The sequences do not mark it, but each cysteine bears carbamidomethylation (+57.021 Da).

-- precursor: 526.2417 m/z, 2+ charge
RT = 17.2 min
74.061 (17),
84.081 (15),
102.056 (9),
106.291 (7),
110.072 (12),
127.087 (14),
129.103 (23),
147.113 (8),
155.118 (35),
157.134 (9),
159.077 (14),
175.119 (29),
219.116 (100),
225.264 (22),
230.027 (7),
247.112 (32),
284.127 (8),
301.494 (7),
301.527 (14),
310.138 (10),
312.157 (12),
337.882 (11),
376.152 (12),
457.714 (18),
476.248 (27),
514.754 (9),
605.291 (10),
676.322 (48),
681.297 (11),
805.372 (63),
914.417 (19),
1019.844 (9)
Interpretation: M(ox)VEAEATER, 0.99
Calculated monoisotopic mass: 1050.4652 Da | Specificity: one end was not made by the enzyme | Order taken from the database: M1-V2, A6-E8
Assignments: {"Imm-T": 74.061, "Imm-E": 102.056, "y1": 175.119, "a2": 219.116, "b2": 247.112, "b3-CH4SO": 312.157, "b3": 376.152, "y4": 476.248, "y5": 605.291, "y6": 676.322, "y7": 805.372}

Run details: The material is from Streptomyces peucetius subsp. caesius. Enzyme used for proteolysis: trypsin. Peptides were fragmented with HCD and the spectra were recorded on Q Exactive HF.